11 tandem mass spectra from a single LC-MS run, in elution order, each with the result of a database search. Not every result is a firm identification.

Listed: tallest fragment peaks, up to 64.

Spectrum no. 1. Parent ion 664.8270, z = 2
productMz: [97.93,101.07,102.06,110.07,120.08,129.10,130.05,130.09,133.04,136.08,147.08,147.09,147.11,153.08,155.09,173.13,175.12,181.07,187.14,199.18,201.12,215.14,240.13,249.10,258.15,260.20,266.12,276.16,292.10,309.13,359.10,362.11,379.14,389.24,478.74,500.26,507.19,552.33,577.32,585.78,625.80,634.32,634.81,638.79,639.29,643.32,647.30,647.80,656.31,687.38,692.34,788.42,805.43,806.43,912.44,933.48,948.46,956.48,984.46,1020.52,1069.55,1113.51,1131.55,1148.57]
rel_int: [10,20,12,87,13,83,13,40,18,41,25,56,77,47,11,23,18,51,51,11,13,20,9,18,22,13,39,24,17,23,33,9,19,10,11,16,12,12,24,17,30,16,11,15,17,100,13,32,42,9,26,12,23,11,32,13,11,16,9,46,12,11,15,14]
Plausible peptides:
#1 [Carbamyl]-HQSQIDSTLEK: 0.90
Elemental formula: C54H89N17O22
Species: Nematostella vectensis
Labelled peaks: 101.07 [imm. Q] | 102.06 [imm. E] | 110.07 [imm. H] | 129.10 [y1-H2O] | 130.09 [y1-NH3] | 147.11 [y1] | 153.08 [a1] | 181.07 [b1] | 187.14 [int TL-CO] | 215.14 [int TL] | 258.15 [y2-H2O] | 276.16 [y2] | 292.10 [b2-NH3] | 309.13 [b2] | 379.14 [b3-NH3] | 389.24 [y3] | 507.19 [b4-NH3] | 577.32 [y5] | 656.31 [prec-NH3^2] | 692.34 [y6] | 788.42 [y7-NH3] | 805.43 [y7] | 933.48 [y8] | 1020.52 [y9] | 1131.55 [y10-NH3] | 1148.57 [y10]

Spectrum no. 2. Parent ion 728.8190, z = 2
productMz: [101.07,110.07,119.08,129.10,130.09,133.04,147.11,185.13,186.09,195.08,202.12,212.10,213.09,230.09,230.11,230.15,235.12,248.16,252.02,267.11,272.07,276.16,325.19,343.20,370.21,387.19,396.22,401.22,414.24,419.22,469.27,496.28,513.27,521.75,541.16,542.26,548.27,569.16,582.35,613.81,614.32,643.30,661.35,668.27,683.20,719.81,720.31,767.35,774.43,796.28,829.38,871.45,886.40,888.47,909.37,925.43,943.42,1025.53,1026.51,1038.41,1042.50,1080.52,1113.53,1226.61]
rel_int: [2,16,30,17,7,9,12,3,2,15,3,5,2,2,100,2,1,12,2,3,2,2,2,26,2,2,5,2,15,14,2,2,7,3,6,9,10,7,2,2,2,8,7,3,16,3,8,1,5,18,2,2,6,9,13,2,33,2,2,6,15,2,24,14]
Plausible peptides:
#1 C[Pyro-carbamidomethyl]GAC[Carbamidomethyl]HNLIEGNTK: 0.70
Labelled peaks: 110.07 [imm. H] | 129.10 [y1-H2O] | 130.09 [y1-NH3] | 133.04 [imm. C(cam)] | 147.11 [y1] | 230.15 [y2-H2O] | 248.16 [y2] | 272.07 [b3] | 401.22 [y4-H2O] | 419.22 [y4] | 513.27 [y9^2] | 541.16 [a5] | 548.27 [y5] | 569.16 [b5] | 661.35 [y6] | 683.20 [b6] | 719.81 [prec-H2O^2] | 720.31 [prec-NH3^2] | 774.43 [y7] | 796.28 [b7] | 871.45 [y8-NH3] | 888.47 [y8] | 909.37 [b8] | 1025.53 [y9] | 1038.41 [b9]

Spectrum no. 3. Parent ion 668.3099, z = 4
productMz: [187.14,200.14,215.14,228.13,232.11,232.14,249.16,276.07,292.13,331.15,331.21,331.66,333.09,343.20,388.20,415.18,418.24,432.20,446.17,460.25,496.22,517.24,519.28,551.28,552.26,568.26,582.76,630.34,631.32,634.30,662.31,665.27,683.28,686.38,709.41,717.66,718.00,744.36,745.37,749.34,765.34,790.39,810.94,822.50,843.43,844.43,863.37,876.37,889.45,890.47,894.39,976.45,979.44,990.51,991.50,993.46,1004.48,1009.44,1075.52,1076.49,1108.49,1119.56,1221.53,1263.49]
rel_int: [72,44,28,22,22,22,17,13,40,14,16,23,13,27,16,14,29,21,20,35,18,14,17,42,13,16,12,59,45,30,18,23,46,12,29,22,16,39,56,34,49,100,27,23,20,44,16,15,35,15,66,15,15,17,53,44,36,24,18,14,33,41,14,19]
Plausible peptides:
#1 GAYINPC[Carbamidomethyl]APVHIITGSAGC[Carbamidomethyl]SEDHDK as its M+1 isotope: 0.45
Labelled peaks: 292.13 [b3] | 496.22 [y4-H2O] | 717.66 [y20^3] | 1263.49 [y12]

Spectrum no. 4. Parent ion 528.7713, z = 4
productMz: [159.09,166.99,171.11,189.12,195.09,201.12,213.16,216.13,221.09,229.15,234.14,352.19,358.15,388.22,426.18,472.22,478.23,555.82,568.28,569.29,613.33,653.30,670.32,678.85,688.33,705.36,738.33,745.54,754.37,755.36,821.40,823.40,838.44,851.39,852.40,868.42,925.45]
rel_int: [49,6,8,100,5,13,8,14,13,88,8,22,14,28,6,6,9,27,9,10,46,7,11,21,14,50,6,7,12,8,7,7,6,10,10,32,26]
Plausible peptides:
#1 GHYPIWMDIDRPGLAPGSK as its M+2 isotope: 0.90
Elemental formula: C96H144N26O26S
Species: Nematostella vectensis
Labelled peaks: 159.09 [imm. W] | 195.09 [b2] | 216.13 [y2-H2O] | 234.14 [y2] | 358.15 [b3] | 388.22 [y4] | 555.82 [y11^2] | 568.28 [b5] | 569.29 [b5 isotope] | 613.33 [y12^2] | 678.85 [y13^2] | 754.37 [b6]

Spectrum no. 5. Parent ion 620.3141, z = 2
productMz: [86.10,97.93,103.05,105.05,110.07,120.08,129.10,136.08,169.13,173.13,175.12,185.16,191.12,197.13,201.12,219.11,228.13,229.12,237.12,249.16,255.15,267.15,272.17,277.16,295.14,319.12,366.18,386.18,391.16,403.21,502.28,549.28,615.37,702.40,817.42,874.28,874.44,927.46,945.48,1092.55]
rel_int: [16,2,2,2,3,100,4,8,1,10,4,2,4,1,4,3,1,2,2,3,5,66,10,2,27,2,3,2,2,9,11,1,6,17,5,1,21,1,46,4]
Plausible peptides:
#1 FFAGDSIVMPR: 0.99
Elemental formula: C57H86N14O15S
Species: Nematostella vectensis
Cleavage: one end was not made by the enzyme
Labelled peaks: 86.10 [imm. L/I] | 120.08 [imm. F] | 173.13 [int SI-CO] | 175.12 [y1] | 191.12 [int FA-CO] | 201.12 [int SI] | 219.11 [int FA] | 255.15 [y2-NH3] | 267.15 [a2] | 272.17 [y2] | 295.14 [b2] | 366.18 [b3] | 386.18 [y3-NH3] | 391.16 [int FAGD] | 403.21 [y3] | 502.28 [y4] | 615.37 [y5] | 702.40 [y6] | 817.42 [y7] | 874.44 [y8] | 945.48 [y9] | 1092.55 [y10]

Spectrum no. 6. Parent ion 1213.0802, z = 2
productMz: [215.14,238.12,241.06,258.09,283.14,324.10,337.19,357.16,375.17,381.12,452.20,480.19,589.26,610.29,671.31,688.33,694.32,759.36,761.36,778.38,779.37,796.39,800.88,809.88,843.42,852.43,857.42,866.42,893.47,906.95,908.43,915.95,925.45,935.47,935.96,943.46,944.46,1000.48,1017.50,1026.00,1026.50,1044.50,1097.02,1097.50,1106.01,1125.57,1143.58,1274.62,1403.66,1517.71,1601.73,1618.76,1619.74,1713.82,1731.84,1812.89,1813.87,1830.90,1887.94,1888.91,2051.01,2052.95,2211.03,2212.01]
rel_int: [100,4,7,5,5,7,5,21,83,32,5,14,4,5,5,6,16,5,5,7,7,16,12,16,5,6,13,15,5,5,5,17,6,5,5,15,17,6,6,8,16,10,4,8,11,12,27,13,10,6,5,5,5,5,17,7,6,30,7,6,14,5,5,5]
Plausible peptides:
#1 TKHENSVFTVMENTLVGYC[Carbamidomethyl]PV: 0.99
Elemental formula: C106H165N27O34S2
Species: Nematostella vectensis
Cleavage: one end was not made by the enzyme
Labelled peaks: 215.14 [y2] | 258.09 [int C[Carbamidomethyl]P] | 324.10 [int YC[Carbamidomethyl]] | 357.16 [y3-H2O] | 375.17 [y3] | 381.12 [int GYC[Carbamidomethyl]] | 480.19 [int VGYC[Carbamidomethyl]] | 694.32 [y6] | 759.36 [b13^2] | 778.38 [b7-H2O] | 779.37 [b7-NH3] | 796.39 [b7] | 800.88 [b14-H2O^2] | 809.88 [b14^2] | 857.42 [b15-H2O^2] | 866.42 [b15^2] | 906.95 [b16-H2O^2] | 915.95 [b16^2] | 925.45 [b8-H2O] | 943.46 [b8] | 944.46 [b17^2] | 1026.00 [b18^2] | 1026.50 [b9-H2O] | 1044.50 [b9] | 1097.02 [b19-H2O^2] | 1097.50 [b19-NH3^2] | 1106.01 [b19^2] | 1125.57 [b10-H2O] | 1143.58 [b10] | 1274.62 [b11] | 1403.66 [b12] | 1517.71 [b13] | 1601.73 [b14-NH3] | 1618.76 [b14] | 1713.82 [b15-H2O] | 1731.84 [b15] | 1812.89 [b16-H2O] | 1813.87 [b16-NH3] | 1830.90 [b16] | 1887.94 [b17] | 2211.03 [b19]

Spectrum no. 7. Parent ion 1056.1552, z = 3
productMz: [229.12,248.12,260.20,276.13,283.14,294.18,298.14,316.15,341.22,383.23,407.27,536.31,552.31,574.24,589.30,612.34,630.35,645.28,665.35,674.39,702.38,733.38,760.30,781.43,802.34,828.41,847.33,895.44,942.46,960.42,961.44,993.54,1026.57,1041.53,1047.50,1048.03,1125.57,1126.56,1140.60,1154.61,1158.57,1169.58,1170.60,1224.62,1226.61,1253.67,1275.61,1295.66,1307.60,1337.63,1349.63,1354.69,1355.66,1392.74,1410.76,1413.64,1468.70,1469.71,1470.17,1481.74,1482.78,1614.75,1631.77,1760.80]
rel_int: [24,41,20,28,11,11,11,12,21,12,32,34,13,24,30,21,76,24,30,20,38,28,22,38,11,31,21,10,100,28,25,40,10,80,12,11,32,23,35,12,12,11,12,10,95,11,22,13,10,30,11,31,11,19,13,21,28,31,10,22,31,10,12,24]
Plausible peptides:
#1 LSDEEADSLFQAVEYNQGQVNYEEFIK as its M+1 isotope: 0.95
Elemental formula: C140H205N33O51
Species: Nematostella vectensis
Labelled peaks: 229.12 [int VE] | 260.20 [y2] | 276.13 [int FQ] | 298.14 [b3-H2O] | 316.15 [b3] | 407.27 [y3] | 536.31 [y4] | 574.24 [b5] | 645.28 [b6] | 665.35 [y5] | 760.30 [b7] | 828.41 [y6] | 847.33 [b8] | 942.46 [y7] | 960.42 [b9] | 1041.53 [y8] | 1169.58 [y9] | 1170.60 [y9 isotope] | 1226.61 [y10] | 1337.63 [y11-NH3] | 1468.70 [y12] | 1469.71 [y12 isotope] | 1614.75 [y13-NH3] | 1631.77 [y13] | 1760.80 [y14]

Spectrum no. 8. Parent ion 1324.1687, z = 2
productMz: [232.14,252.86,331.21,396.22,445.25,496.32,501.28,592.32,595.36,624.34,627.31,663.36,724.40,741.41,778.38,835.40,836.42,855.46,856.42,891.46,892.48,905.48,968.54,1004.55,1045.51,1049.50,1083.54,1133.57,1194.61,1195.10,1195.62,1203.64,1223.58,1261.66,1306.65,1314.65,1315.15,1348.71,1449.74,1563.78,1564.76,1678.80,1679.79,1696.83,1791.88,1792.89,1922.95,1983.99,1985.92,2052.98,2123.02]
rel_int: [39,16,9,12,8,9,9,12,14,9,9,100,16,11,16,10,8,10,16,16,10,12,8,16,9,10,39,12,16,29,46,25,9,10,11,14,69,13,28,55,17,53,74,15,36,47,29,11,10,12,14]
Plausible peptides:
#1 KAGGPIAEMLDNTSQEILDAFNVGR as its M+1 isotope: 0.99
Elemental formula: C113H184N32O39S
Species: Nematostella vectensis
Labelled peaks: 232.14 [y2] | 331.21 [y3] | 445.25 [y4] | 592.32 [y5] | 595.36 [b7] | 663.36 [y6] | 724.40 [b8] | 778.38 [y7] | 891.46 [y8] | 968.54 [b10] | 1004.55 [y9] | 1083.54 [b11] | 1133.57 [y10] | 1261.66 [y11] | 1314.65 [prec-H2O^2] | 1315.15 [prec-NH3^2] | 1348.71 [y12] | 1449.74 [y13] | 1563.78 [y14] | 1678.80 [y15] | 1679.79 [y15 isotope] | 1791.88 [y16] | 1792.89 [y16 isotope] | 1922.95 [y17] | 1983.99 [b19] | 2123.02 [y19]

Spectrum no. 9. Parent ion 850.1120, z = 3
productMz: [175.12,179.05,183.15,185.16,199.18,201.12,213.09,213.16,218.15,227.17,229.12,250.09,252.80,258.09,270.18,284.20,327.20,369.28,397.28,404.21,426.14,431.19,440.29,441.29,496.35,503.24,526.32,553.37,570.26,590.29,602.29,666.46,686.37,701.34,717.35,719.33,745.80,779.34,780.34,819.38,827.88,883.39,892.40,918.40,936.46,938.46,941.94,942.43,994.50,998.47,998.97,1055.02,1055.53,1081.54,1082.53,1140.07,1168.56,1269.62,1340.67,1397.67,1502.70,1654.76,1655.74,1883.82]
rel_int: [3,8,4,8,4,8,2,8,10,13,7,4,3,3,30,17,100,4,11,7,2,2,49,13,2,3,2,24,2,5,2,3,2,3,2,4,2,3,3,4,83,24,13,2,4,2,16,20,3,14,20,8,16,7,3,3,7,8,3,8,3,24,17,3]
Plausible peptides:
#1 [Carbamyl]-ILGLILVEPC[Carbamidomethyl]GATSSFKEWGEAK: 0.90
Elemental formula: C115H182N28O35S
Species: Nematostella vectensis
Labelled peaks: 185.16 [int LV-CO] | 199.18 [int LI-CO] | 201.12 [y2-NH3] | 213.16 [int LV] | 218.15 [y2] | 227.17 [int LI] | 229.12 [int VE] | 258.09 [int PC[Carbamidomethyl]] | 270.18 [b2] | 284.20 [int LGL] | 327.20 [b3] | 397.28 [int LGLI] | 404.21 [y4] | 440.29 [b4] | 553.37 [b5] | 590.29 [y5] | 666.46 [b6] | 719.33 [y6] | 819.38 [y15-NH3^2] | 827.88 [y15^2] | 883.39 [y16-H2O^2] | 892.40 [y16^2] | 941.94 [y17^2] | 942.43 [y17^2 isotope] | 994.50 [y8] | 998.47 [y18^2] | 998.97 [y18^2 isotope] | 1055.02 [y19^2] | 1055.53 [y19^2 isotope] | 1081.54 [y9] | 1140.07 [y21^2] | 1168.56 [y10] | 1269.62 [y11] | 1397.67 [y13] | 1654.76 [y15]

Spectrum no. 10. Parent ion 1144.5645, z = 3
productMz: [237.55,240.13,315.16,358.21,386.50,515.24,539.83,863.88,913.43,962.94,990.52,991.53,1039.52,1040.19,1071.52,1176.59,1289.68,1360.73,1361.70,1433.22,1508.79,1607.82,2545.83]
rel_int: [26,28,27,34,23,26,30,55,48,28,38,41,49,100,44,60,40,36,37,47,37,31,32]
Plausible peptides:
#1 AKDPQESEFHQ[Deamidated]AVEEVVFAIWDFLKENPK: 0.50
#2 AKDPQ[Deamidated]ESEFHQAVEEVVFAIWDFLKENPK: 0.30
Labelled peaks (best match): 315.16 [b3] | 358.21 [y3] | 863.88 [b15^2] | 913.43 [b16^2] | 962.94 [b17^2] | 990.52 [y8] | 991.53 [y8 isotope] | 1176.59 [y9] | 1289.68 [y10] | 1360.73 [y11]

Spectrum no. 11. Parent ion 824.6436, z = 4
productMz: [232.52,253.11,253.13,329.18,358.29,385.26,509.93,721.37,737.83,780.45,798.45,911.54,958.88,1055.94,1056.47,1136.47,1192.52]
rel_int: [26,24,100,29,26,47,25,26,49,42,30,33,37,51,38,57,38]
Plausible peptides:
#1 SQLAAITLIIC[Carbamidomethyl]TFEQMSC[Carbamidomethyl]FGEENHEPLR as its M+1 isotope: 0.55
Labelled peaks: 329.18 [b3] | 385.26 [y3] | 737.83 [y12^2] | 1192.52 [y19^2]

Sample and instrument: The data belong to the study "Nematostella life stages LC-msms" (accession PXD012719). Sample organism: Nematostella vectensis. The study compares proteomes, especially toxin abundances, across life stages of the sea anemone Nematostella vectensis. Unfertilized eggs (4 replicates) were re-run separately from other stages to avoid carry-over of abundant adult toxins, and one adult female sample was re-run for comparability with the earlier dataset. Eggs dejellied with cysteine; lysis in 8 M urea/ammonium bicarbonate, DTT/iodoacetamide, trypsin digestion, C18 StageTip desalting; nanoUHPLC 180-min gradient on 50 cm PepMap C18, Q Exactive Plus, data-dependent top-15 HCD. Protease: trypsin. Precursor fragmentation: HCD.